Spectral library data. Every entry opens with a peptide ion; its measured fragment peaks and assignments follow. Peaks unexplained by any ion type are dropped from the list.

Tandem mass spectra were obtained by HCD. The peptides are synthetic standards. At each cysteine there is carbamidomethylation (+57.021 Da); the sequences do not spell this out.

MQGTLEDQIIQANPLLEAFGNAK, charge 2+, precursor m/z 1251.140
<pre>
260.106/11 (b2)
389.214/37 (y4)
418.174/13 (b4)
513.248/11 (b5-H2O)
531.260/9 (b5)
536.282/36 (y5)
607.320/48 (y6)
642.286/10 (b6-H2O)
660.305/13 (b6)
736.362/48 (y7)
775.328/23 (b7)
849.447/22 (y8)
885.371/18 (b8-H2O)
903.387/25 (b8)
998.468/25 (b9-H2O)
1016.472/52 (b9)
1059.583/100 (y10)
1111.552/11 (b10-H2O)
1129.557/31 (b10)
1173.626/69 (y11)
1242.144/13 (precursor-H2O++)
1242.636/27 (precursor-NH3++)
1244.662/67 (y12)
1257.614/18 (b11)
1328.647/21 (b12)
1355.693/18 (y13-NH3)
1372.721/81 (y13)
1442.696/17 (b13)
1485.808/89 (y14)
1598.898/21 (y15)
1726.943/10 (y16)
1971.029/11 (y18)
</pre>
Match confidence: secure